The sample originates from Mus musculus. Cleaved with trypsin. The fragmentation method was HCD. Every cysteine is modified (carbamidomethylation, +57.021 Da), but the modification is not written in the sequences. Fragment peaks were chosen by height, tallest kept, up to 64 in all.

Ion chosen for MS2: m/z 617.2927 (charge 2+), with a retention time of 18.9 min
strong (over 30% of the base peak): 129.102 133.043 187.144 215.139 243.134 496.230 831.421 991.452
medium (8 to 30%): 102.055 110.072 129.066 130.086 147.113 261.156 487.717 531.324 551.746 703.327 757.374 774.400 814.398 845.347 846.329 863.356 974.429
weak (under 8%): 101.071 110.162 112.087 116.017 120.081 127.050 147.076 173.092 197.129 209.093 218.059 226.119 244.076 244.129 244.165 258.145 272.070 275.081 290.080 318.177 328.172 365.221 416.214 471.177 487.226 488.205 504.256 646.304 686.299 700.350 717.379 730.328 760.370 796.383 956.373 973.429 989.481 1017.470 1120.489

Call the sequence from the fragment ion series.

With a charge of 2+, the precursor at m/z 617.2927 amounts to 1232.571 Da as a neutral molecule.

The y series is read from the C-terminus and starts from water plus a proton (19.018):
y1 147.113: +128.095 = K
y2 261.156: +114.043 = N
y3 318.177: +57.021 = G
y4 504.256: +186.079 = W
y6 717.379: +213.123 = perhaps G + R, or N + V (order unknown)
y7 774.400: +57.021 = G
y8 831.421: +57.021 = G
y9 991.452: +160.031 = C(+57.02)
y10 1120.489: +129.037 = E
Spacing between the final y ion and MH+: 113.09 = L/I

b series, N-terminal residue first, counted from a proton (1.007):
b2 243.134: +242.127 = perhaps E + L/I, or K + N (order unknown)
b? 730.328: +487.194 = a gap that this step does not resolve
b? 973.429: +243.101 = perhaps D + Q, or E + N, or G + W (order unknown)
Going from the last b ion to the whole peptide (MH+ minus water): 242.14 = perhaps E + L/I, or K + N (order unknown)

Partial sequence: LECGG[213.123]WGNK. Each L may be isoleucine.

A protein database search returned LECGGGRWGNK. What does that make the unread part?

213.123 Da is GR, whose residues add up to 213.123.
The whole peptide comes to 1232.572 Da, against 1232.571 measured.

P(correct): 99%
Identified fragments: 102.055 (E immonium), 112.087 (R-NH3 immonium), 129.102 (y1-H2O), 130.086 (y1-NH3), 133.043 (C(cam) immonium), 147.113 (y1), 215.139 (a2), 218.059 (internal-CG), 243.134 (b2), 244.129 (y2-NH3), 261.156 (y2), 272.070 (internal-EC-H2O), 275.081 (internal-CGG), 290.080 (internal-EC), 318.177 (y3), 328.172 (internal-GGGR), 416.214 (y8++), 487.717 (y9-NH3++), 496.230 (y9++), 504.256 (y4), 551.746 (y10-H2O++), 700.350 (y6-NH3), 717.379 (y6), 730.328 (b7), 757.374 (y7-NH3), 774.400 (y7), 814.398 (y8-NH3), 831.421 (y8), 973.429 (b9), 974.429 (y9-NH3), 991.452 (y9), 1120.489 (y10)